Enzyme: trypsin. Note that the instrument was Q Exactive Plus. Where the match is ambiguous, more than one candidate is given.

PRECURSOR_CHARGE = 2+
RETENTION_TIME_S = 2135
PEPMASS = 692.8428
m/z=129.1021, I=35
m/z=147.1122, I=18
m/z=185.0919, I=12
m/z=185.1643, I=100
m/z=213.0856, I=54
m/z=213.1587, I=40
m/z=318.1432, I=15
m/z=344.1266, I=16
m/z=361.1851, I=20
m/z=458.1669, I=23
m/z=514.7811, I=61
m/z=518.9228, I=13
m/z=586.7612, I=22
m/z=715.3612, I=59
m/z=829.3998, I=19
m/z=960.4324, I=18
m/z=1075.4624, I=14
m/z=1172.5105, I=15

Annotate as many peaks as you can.
m/z 147.1122: y1
m/z 715.3612: y6
m/z 829.3998: y7
m/z 960.4324: y8
m/z 1075.4624: y9
m/z 1172.5105: y10
m/z 586.7612: y10++
m/z 213.1587: b2
m/z 129.1021: y1-H2O
m/z 185.1643: a2
m/z 185.0919: int PD-CO
m/z 213.0856: int PD
m/z 344.1266: int PDM
m/z 458.1669: int PDMN

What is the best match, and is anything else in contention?
* LVPDMNPEDVQK	0.99

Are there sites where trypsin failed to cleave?
No site was missed.

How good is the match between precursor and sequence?
The error is +0.5 ppm, given a calculated m/z of 692.8425.